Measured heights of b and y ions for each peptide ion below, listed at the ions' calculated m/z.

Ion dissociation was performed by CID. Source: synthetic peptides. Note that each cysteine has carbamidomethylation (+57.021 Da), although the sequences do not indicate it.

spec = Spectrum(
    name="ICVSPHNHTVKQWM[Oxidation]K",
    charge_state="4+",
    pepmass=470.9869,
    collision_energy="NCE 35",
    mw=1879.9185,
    mz_values=[246.132, 274.122, 347.671, 368.694, 373.190, 396.538, 404.692, 418.228, 425.221, 442.224, 460.222, 474.575, 480.228, 503.586, 523.745, 537.282, 557.275, 573.280, 578.945, 589.952, 594.303, 608.286, 637.327, 662.833, 711.359, 736.381, 754.875],
    intensity_values=[20, 110, 20, 20, 20, 20, 20, 10, 20, 60, 20, 90, 10, 130, 10, 749, 30, 20, 50, 999, 50, 20, 20, 30, 130, 20, 110],
    ion=["y5+++", "b2", "b6++", "y5++", "b3", "y9+++", "b7++", "y6++", "b11+++", "y10+++", "b4", "y11+++", "y3", "y12+++", "b9++", "y8++", "b5", "b10++", "b14+++", "y14+++", "y9++", "y4", "b11++", "y10++", "y11++", "y5", "y12++"]
)

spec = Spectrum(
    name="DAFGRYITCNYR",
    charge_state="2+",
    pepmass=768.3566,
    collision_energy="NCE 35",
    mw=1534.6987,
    mz_values=[338.182, 452.225, 547.262, 601.790, 612.256, 675.325, 681.301, 710.843, 713.304, 823.410, 826.388, 924.457, 989.451, 1084.488, 1198.531, 1361.594],
    intensity_values=[10, 10, 30, 20, 30, 20, 10, 999, 90, 50, 60, 20, 120, 20, 30, 30],
    ion=["y2", "y3", "b5", "y9++", "y4", "y10++", "b11++", "y11++", "y5", "b7", "y6", "b8", "y7", "b9", "b10", "b11"]
)

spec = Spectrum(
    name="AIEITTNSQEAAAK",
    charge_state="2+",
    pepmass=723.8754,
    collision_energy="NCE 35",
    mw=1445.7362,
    mz_values=[218.150, 289.187, 314.171, 360.224, 409.704, 427.255, 460.228, 489.267, 510.751, 528.303, 567.293, 617.325, 629.350, 631.815, 688.357, 704.357, 743.393, 818.400, 830.425, 919.448, 958.484, 1020.496, 1087.527, 1133.580, 1158.564, 1229.601, 1262.622, 1300.638],
    intensity_values=[60, 110, 230, 90, 20, 220, 10, 120, 110, 230, 90, 100, 80, 350, 50, 290, 50, 440, 50, 679, 50, 999, 80, 290, 140, 210, 90, 110],
    ion=["y2", "y3", "b3", "y4", "y8++", "b4", "y9++", "y5", "y10++", "b5", "y11++", "y6", "b6", "y12++", "y13++", "y7", "b7", "y8", "b8", "y9", "b9", "y10", "b10", "y11", "b11", "b12", "y12", "b13"]
)

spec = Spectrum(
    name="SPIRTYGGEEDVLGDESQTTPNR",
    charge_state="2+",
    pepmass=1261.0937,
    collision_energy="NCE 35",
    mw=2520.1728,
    mz_values=[386.215, 487.262, 555.325, 588.310, 658.826, 716.369, 718.388, 775.410, 803.401, 832.431, 902.403, 903.413, 932.443, 961.474, 967.442, 1017.966, 1047.470, 1090.516, 1104.492, 1112.509, 1169.051, 1174.038, 1205.543, 1217.576, 1304.612, 1316.644, 1417.696, 1431.671, 1474.717, 1560.714, 1589.744, 1689.756, 1718.787, 1746.778, 1803.799, 1933.877, 1966.862],
    intensity_values=[20, 20, 20, 30, 20, 40, 20, 20, 200, 40, 20, 20, 999, 150, 10, 30, 60, 150, 130, 120, 140, 20, 859, 200, 60, 779, 70, 140, 30, 110, 789, 10, 100, 20, 40, 20, 20],
    ion=["y3", "y4", "b5", "y5", "y12++", "y6", "b6", "b7", "y7", "b8", "y17++", "b17++", "y8", "b9", "b18++", "b19++", "y9", "b10", "y10", "y20++", "y21++", "b22++", "b11", "y11", "b12", "y12", "b13", "y13", "b14", "y14", "b15", "y15", "b16", "y16", "y17", "b18", "y18"]
)

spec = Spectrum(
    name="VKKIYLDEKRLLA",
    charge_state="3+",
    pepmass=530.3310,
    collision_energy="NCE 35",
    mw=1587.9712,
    mz_values=[228.171, 300.713, 356.266, 365.235, 422.748, 430.766, 469.350, 472.324, 479.290, 495.287, 560.822, 600.419, 617.364, 637.385, 681.411, 729.462, 745.497, 750.469, 844.489, 860.524],
    intensity_values=[40, 20, 180, 230, 30, 20, 20, 30, 20, 20, 60, 20, 210, 70, 999, 40, 100, 20, 20, 110],
    ion=["b2", "y5++", "b3", "y6++", "y7++", "b7++", "b4", "y4", "y8++", "b8++", "y9++", "y5", "y10++", "b10++", "y11++", "y6", "b6", "b12++", "y7", "b7"]
)

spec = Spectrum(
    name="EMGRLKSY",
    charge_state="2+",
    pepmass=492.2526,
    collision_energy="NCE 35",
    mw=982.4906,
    mz_values=[182.081, 261.090, 269.113, 358.200, 362.211, 397.208, 401.716, 427.731, 474.213, 510.292, 587.297, 666.393, 715.392, 723.415, 802.424, 854.455],
    intensity_values=[390, 30, 909, 80, 80, 100, 949, 579, 999, 70, 100, 20, 999, 420, 130, 20],
    ion=["y1", "b2", "y2", "b6++", "y6++", "y3", "b7++", "y7++", "b4", "y4", "b5", "y5", "b6", "y6", "b7", "y7"]
)

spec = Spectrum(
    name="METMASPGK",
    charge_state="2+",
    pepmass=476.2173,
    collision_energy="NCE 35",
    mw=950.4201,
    mz_values=[261.090, 301.187, 346.176, 362.138, 388.219, 459.256, 493.179, 564.216, 590.297, 651.248, 691.344, 820.387],
    intensity_values=[390, 90, 20, 100, 160, 170, 20, 60, 160, 40, 999, 130],
    ion=["b2", "y3", "y7++", "b3", "y4", "y5", "b4", "b5", "y6", "b6", "y7", "y8"]
)

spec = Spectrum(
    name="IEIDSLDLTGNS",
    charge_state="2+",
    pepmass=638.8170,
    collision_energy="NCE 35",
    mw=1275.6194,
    mz_values=[220.093, 243.134, 277.114, 356.218, 378.162, 471.245, 491.246, 558.277, 606.273, 671.361, 719.357, 786.388, 806.389, 899.472, 921.416, 1000.520, 1034.500, 1057.541, 1171.584],
    intensity_values=[30, 160, 70, 100, 290, 130, 250, 280, 999, 899, 130, 310, 120, 500, 180, 290, 70, 60, 40],
    ion=["y2", "b2", "y3", "b3", "y4", "b4", "y5", "b5", "y6", "b6", "y7", "b7", "y8", "b8", "y9", "b9", "y10", "b10", "b11"]
)

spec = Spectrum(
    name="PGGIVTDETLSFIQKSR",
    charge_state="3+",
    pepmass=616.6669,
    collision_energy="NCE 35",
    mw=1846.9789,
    mz_values=[518.305, 540.314, 631.389, 662.349, 712.873, 762.407, 865.489],
    intensity_values=[222, 111, 222, 222, 999, 222, 222],
    ion=["y4", "y9++", "y5", "y11++", "y12++", "y13++", "y7"]
)

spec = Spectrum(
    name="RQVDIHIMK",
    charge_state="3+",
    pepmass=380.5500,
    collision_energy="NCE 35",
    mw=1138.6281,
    mz_values=[147.113, 264.652, 278.153, 285.167, 321.194, 375.206, 391.237, 431.748, 497.269, 499.262, 528.296, 612.346],
    intensity_values=[40, 100, 20, 10, 999, 20, 80, 130, 50, 599, 60, 80],
    ion=["y1", "y4++", "y2", "b2", "y5++", "b6++", "y3", "b7++", "b8++", "b4", "y4", "b5"]
)

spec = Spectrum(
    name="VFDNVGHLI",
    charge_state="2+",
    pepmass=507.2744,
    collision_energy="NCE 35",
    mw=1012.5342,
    mz_values=[220.137, 245.186, 247.144, 362.171, 382.245, 384.206, 385.185, 439.266, 441.727, 457.740, 476.214, 538.335, 575.282, 632.304, 652.378, 767.405, 769.363, 882.447, 914.473],
    intensity_values=[30, 80, 260, 110, 70, 30, 20, 699, 360, 140, 160, 90, 260, 20, 160, 999, 100, 100, 100],
    ion=["y4++", "y2", "b2", "b3", "y3", "y7++", "b7++", "y4", "b8++", "y8++", "b4", "y5", "b5", "b6", "y6", "y7", "b7", "b8", "y8"]
)

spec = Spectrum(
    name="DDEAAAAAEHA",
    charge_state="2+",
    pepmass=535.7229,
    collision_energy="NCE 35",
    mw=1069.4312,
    mz_values=[227.114, 231.061, 356.156, 360.104, 420.696, 427.194, 431.141, 478.209, 491.199, 498.231, 502.178, 569.268, 573.215, 640.305, 644.252, 715.289, 844.332],
    intensity_values=[100, 20, 240, 20, 20, 899, 320, 40, 999, 979, 470, 959, 480, 629, 549, 240, 110],
    ion=["y2", "b2", "y3", "b3", "y9++", "y4", "b4", "y10++", "b10++", "y5", "b5", "y6", "b6", "y7", "b7", "b8", "b9"]
)